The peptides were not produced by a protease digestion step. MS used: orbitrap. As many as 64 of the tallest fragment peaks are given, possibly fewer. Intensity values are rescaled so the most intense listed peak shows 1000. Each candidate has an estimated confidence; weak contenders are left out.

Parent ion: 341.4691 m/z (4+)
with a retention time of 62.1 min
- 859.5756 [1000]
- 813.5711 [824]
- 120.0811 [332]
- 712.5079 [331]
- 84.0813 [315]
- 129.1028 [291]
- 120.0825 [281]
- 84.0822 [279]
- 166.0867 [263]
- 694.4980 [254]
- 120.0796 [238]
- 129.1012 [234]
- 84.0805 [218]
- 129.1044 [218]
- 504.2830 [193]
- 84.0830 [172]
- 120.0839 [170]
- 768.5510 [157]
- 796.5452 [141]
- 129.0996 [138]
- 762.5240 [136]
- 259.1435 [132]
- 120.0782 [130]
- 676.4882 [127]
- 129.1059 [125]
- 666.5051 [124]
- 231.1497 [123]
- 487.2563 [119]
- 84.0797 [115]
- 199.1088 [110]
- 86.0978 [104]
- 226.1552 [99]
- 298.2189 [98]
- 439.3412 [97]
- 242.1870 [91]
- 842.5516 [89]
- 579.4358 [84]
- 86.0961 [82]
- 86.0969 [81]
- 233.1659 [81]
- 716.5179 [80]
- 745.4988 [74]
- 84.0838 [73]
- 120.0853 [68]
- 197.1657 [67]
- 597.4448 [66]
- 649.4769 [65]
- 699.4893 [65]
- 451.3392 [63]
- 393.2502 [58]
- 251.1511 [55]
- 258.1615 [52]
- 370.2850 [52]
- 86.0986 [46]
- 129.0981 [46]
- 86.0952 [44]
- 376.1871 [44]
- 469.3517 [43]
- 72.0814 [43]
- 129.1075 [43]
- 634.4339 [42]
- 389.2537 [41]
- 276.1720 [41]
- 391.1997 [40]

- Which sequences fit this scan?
  KFIDPKKIKVF
Confidence: high

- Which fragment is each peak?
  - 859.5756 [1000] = y7
- 813.5711 [824] = n/a
- 120.0811 [332] = imm(F)
- 712.5079 [331] = n/a
- 84.0813 [315] = imm(K-NH3)
- 129.1028 [291] = n/a
- 120.0825 [281] = n/a
- 84.0822 [279] = n/a
- 166.0867 [263] = y1
- 694.4980 [254] = PKKIKV internal
- 120.0796 [238] = n/a
- 129.1012 [234] = n/a
- 84.0805 [218] = n/a
- 129.1044 [218] = n/a
- 504.2830 [193] = b4
- 84.0830 [172] = n/a
- 120.0839 [170] = n/a
- 768.5510 [157] = n/a
- 796.5452 [141] = n/a
- 129.0996 [138] = n/a
- 762.5240 [136] = y6
- 259.1435 [132] = b2-NH3
- 120.0782 [130] = n/a
- 676.4882 [127] = n/a
- 129.1059 [125] = n/a
- 666.5051 [124] = n/a
- 231.1497 [123] = n/a
- 487.2563 [119] = b4-NH3
- 84.0797 [115] = n/a
- 199.1088 [110] = n/a
- 86.0978 [104] = n/a
- 226.1552 [99] = n/a
- 298.2189 [98] = n/a
- 439.3412 [97] = n/a
- 242.1870 [91] = n/a
- 842.5516 [89] = y7-NH3
- 579.4358 [84] = n/a
- 86.0961 [82] = imm(L/I)
- 86.0969 [81] = n/a
- 233.1659 [81] = n/a
- 716.5179 [80] = n/a
- 745.4988 [74] = y6-NH3
- 84.0838 [73] = n/a
- 120.0853 [68] = n/a
- 197.1657 [67] = n/a
- 597.4448 [66] = n/a
- 649.4769 [65] = n/a
- 699.4893 [65] = n/a
- 451.3392 [63] = n/a
- 393.2502 [58] = y3
- 251.1511 [55] = n/a
- 258.1615 [52] = b2-H2O
- 370.2850 [52] = KKI internal
- 86.0986 [46] = n/a
- 129.0981 [46] = n/a
- 86.0952 [44] = n/a
- 376.1871 [44] = FID internal
- 469.3517 [43] = KIKV internal
- 72.0814 [43] = imm(V)
- 129.1075 [43] = n/a
- 634.4339 [42] = y5
- 389.2537 [41] = b3
- 276.1720 [41] = b2
- 391.1997 [40] = n/a